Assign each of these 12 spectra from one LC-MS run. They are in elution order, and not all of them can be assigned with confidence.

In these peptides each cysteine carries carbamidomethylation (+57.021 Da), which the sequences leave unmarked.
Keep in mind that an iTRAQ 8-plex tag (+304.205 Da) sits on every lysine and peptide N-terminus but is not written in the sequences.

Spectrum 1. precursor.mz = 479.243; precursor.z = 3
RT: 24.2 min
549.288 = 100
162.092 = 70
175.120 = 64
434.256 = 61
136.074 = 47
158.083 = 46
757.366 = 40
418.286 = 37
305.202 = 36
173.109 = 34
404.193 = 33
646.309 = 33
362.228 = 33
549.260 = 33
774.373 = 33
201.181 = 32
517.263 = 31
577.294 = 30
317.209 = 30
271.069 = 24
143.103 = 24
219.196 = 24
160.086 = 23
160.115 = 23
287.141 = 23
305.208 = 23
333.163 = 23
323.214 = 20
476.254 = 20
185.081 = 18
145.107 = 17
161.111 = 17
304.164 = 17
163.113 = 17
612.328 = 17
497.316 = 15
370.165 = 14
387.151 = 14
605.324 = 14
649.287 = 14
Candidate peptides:
  EDLQELNDR 80%
Peak assignments: [(549.288, "b2"), (175.120, "y1"), (434.256, "b1"), (404.193, "y3"), (646.309, "y5"), (774.373, "y6"), (517.263, "y4")]

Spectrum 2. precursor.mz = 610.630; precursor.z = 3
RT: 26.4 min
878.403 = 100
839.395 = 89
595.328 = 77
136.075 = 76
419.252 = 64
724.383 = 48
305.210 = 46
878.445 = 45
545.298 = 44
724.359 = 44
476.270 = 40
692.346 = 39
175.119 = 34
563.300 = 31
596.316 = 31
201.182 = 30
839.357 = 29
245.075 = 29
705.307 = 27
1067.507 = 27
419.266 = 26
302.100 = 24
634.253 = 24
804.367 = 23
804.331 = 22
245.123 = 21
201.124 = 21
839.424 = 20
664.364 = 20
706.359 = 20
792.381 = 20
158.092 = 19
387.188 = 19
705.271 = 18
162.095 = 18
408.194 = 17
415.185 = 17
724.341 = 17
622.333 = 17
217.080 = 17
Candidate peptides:
  NGSEADIDEGLYSR 99%
Peak assignments: [(878.403, "b6"), (839.395, "y7"), (595.328, "y5"), (136.075, "immonium Y"), (419.252, "b1"), (305.210, "cleaved tag"), (545.298, "b3-H2O"), (724.359, "y6"), (476.270, "b2"), (692.346, "b4"), (175.119, "y1"), (563.300, "b3"), (245.075, "internal DE"), (1067.507, "y9"), (245.123, "y2-NH3"), (706.359, "y6-H2O"), (158.092, "y1-NH3"), (408.194, "y3-NH3"), (217.080, "internal SE")]

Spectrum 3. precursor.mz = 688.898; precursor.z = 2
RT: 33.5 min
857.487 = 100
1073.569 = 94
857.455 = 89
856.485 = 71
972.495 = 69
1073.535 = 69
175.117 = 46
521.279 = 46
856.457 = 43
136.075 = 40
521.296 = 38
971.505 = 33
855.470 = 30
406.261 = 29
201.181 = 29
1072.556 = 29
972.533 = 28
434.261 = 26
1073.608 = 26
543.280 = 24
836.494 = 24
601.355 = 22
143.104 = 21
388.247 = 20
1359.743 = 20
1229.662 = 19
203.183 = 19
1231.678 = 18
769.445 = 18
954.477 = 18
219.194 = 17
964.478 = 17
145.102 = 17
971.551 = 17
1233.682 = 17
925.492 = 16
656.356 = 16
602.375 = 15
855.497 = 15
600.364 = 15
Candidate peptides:
  ESSIPVDVAR 30%
  TVEAGARRGR 5%
More than one sequence is compatible with the scan.
Peak assignments under the best match: [(856.485, "y8"), (175.117, "y1"), (521.279, "b2"), (406.261, "a1"), (434.261, "b1"), (769.445, "y7"), (925.492, "y9-H2O"), (656.356, "y6")]

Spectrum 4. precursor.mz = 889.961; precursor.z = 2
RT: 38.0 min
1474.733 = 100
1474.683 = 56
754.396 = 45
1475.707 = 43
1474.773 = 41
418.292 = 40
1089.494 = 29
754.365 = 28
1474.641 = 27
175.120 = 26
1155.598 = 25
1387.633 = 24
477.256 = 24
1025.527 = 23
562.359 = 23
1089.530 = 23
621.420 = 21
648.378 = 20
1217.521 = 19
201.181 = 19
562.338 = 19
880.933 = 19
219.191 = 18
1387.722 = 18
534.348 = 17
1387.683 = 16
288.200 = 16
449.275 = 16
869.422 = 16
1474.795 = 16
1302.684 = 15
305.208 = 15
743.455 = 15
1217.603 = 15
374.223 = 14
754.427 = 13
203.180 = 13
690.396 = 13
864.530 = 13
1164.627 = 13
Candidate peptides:
  SGLQGYDMSTFIR 99%
Peak assignments: [(1474.683, "b11-NH3"), (754.396, "y6"), (1089.494, "y9"), (175.120, "y1"), (1025.527, "b7"), (562.359, "b3"), (534.348, "a3"), (1387.683, "y12"), (288.200, "y2"), (449.275, "b2"), (869.422, "y7"), (690.396, "b4")]

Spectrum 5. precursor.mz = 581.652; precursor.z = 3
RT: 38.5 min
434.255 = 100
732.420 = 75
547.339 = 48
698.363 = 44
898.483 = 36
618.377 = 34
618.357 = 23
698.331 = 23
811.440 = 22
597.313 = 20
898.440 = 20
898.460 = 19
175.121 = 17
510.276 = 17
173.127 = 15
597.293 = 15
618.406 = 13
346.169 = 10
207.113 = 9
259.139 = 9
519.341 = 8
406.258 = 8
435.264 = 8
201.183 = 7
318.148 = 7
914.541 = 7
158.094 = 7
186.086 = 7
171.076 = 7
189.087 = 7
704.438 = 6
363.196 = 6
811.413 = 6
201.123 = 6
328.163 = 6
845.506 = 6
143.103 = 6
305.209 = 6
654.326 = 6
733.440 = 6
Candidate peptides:
  EIANISITSFSTR 99%
Peak assignments: [(434.255, "b1"), (732.420, "b4"), (547.339, "b2"), (618.377, "b3"), (811.440, "y7"), (898.460, "y8"), (175.121, "y1"), (510.276, "y4"), (173.127, "internal IS-CO"), (597.293, "y5"), (346.169, "y3-NH3"), (259.139, "y2-NH3"), (519.341, "a2"), (406.258, "a1"), (914.541, "b6-H2O"), (158.094, "y1-NH3"), (186.086, "internal AN"), (171.076, "internal TS-H2O"), (189.087, "internal TS"), (363.196, "y3"), (201.123, "internal IS"), (845.506, "b5")]

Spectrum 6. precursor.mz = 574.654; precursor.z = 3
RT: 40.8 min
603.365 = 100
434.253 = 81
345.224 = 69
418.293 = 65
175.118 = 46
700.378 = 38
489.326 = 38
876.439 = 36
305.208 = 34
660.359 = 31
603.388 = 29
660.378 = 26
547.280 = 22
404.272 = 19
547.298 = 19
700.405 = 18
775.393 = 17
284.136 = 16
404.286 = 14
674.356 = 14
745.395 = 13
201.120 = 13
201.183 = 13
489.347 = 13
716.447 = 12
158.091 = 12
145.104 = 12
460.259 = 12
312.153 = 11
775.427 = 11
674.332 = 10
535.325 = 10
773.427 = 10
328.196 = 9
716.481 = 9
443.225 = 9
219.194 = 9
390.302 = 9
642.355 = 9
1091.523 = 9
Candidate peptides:
  VMVDSLVEQEIR 90%
Peak assignments: [(175.118, "y1"), (404.286, "b1"), (674.356, "y5"), (158.091, "y1-NH3"), (535.325, "b2"), (773.427, "y6")]

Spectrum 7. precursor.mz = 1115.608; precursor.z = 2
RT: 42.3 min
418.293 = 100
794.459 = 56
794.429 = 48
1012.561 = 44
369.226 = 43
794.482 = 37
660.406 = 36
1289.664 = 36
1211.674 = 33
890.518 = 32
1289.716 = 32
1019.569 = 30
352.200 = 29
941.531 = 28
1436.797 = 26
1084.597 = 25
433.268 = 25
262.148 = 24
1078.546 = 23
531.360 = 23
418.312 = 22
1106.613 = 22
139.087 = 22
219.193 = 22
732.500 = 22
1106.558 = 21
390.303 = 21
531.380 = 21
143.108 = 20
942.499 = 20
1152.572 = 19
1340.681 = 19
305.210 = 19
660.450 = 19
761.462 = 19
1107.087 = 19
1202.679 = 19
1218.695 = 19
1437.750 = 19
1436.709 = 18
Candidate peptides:
  LLETEEQAAFPLGGTPPR 99%
Peak assignments: [(418.293, "b1"), (794.459, "y8"), (1012.561, "y10"), (369.226, "y3"), (1289.664, "b9"), (1211.674, "y12"), (890.518, "b5"), (1019.569, "b6"), (352.200, "y3-NH3"), (941.531, "y9"), (1106.613, "prec-H2O(2+)"), (390.303, "a1"), (531.380, "b2"), (1340.681, "y13"), (761.462, "b4"), (1107.087, "prec-NH3(2+)")]

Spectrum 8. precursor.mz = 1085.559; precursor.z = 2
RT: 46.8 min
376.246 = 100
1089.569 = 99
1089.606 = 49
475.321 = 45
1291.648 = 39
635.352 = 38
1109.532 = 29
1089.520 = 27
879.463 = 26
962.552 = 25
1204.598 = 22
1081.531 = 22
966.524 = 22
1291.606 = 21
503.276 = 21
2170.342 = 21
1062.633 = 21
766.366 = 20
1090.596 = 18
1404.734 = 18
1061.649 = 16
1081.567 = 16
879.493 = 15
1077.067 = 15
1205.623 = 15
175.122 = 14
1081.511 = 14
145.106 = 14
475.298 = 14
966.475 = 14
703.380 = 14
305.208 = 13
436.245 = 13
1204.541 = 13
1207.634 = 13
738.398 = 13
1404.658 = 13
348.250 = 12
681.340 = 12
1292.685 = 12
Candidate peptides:
  AVCMLSNTTAIAEAWAR isolated at M+1 90%
Peak assignments: [(376.246, "b1"), (1089.569, "y10"), (475.321, "b2"), (635.352, "b3"), (879.463, "b5"), (966.524, "b6"), (503.276, "y4"), (175.122, "y1"), (348.250, "a1")]

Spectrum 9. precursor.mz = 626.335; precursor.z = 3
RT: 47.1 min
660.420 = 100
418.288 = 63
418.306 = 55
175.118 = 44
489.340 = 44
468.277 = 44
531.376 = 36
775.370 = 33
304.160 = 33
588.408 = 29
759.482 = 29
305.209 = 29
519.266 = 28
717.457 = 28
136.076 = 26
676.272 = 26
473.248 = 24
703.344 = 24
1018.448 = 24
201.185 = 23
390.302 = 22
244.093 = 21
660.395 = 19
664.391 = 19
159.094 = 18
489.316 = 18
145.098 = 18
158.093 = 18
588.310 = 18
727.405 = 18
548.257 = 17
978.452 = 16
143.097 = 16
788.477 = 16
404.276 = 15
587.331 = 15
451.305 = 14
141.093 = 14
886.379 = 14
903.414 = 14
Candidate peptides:
  YPVVMSTYLGVMGR 40%
Peak assignments: [(175.118, "y1"), (468.277, "b1"), (519.266, "y5"), (136.076, "immonium Y"), (664.391, "b3"), (158.093, "y1-NH3")]

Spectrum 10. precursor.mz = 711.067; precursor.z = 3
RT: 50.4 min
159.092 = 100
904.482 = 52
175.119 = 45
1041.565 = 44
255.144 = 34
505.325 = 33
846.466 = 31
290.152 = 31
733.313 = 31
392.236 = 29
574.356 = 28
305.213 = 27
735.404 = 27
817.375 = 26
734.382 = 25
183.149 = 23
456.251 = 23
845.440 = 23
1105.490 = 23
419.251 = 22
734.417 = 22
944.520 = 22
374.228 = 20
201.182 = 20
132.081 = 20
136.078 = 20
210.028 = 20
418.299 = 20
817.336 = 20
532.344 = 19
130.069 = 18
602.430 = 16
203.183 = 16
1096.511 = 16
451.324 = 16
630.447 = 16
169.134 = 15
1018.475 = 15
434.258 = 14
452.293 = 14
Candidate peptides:
  NLSDIGWPVFEIPSPR 90%
Peak assignments: [(159.092, "immonium W"), (904.482, "b6"), (175.119, "y1"), (1041.565, "y9"), (255.144, "y2-NH3"), (305.213, "cleaved tag"), (734.382, "b4"), (456.251, "y4"), (845.440, "y7"), (419.251, "b1"), (944.520, "y8"), (532.344, "b2")]

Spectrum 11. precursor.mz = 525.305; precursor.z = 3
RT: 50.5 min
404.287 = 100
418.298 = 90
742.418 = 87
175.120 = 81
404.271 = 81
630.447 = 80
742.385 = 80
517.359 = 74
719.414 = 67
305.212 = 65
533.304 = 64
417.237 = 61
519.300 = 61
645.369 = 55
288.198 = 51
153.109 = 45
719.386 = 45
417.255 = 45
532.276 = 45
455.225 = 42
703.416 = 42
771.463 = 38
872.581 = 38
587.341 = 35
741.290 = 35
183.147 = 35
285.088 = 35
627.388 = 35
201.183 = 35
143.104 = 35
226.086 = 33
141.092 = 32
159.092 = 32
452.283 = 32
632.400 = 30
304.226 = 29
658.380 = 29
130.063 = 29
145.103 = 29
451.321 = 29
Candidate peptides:
  IWDLPLDELR 95%
Peak assignments: [(418.298, "b1"), (742.418, "y6"), (175.120, "y1"), (719.414, "b3"), (305.212, "cleaved tag"), (519.300, "prec-H2O(3+)"), (645.369, "y5"), (288.198, "y2"), (417.255, "y3"), (532.276, "y4"), (159.092, "immonium W")]

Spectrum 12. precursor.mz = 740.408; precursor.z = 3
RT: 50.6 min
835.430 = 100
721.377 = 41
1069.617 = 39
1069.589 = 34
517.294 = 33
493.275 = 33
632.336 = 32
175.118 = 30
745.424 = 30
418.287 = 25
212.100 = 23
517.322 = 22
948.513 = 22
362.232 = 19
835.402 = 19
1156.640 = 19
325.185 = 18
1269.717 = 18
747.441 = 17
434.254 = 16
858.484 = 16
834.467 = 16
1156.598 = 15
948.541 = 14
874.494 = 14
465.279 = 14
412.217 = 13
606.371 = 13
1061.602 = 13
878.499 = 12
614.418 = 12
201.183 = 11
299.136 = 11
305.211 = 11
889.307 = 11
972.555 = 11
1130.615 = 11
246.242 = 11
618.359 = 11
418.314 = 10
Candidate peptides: not identified

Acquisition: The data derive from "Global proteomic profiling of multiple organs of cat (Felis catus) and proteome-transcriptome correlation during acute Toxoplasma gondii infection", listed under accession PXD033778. Sample organism: Felis catus. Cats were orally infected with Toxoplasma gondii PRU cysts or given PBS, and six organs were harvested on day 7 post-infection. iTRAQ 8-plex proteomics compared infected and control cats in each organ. Sample conditions: time: 7 days post-infection. Protein cleavage by trypsin. Spectra were acquired on TripleTOF 5600.